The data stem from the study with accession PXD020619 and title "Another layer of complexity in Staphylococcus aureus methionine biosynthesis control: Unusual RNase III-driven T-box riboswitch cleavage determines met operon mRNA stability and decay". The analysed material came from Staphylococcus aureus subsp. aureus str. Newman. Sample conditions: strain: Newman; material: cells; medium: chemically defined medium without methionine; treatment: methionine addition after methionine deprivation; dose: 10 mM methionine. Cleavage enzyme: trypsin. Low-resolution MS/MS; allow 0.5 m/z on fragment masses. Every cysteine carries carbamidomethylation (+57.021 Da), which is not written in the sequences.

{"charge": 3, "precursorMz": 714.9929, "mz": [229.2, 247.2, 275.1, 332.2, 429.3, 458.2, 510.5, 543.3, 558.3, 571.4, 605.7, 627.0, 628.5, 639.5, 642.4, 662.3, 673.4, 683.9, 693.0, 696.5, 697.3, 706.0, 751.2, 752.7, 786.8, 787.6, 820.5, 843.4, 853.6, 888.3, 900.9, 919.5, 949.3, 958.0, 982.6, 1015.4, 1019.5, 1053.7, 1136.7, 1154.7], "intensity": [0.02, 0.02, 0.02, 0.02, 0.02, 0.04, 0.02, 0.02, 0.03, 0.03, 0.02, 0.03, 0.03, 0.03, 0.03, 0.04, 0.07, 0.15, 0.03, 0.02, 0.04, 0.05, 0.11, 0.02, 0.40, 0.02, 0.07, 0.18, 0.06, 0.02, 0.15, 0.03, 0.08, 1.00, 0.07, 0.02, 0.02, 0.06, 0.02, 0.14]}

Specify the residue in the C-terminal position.
K = lysine.

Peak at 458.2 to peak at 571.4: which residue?
Gap 113.2: leucine or isoleucine (L/I), residue mass 113.1.

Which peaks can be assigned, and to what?
229.2 = b2; 458.2 = b4; 558.3 = y4; 571.4 = b5; 627.0 = b11++; 628.5 = y10++; 642.4 = b6; 662.3 = b12++; 673.4 = y5; 751.2 = y12++; 786.8 = y13++; 820.5 = y6; 843.4 = y14++; 900.9 = y15++; 958.0 = y16++

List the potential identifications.
  DINDIAMDLK[Label:13C(6)15N(2)]DAFDENCK[Label:13C(6)15N(2)] [high]

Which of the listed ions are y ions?
y4, y5, y6, y10, y12, y13, y14, y15 and y16.

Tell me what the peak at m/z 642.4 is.
m/z 642.4 is b6: the first 6 residues (DINDIA), charge 1+.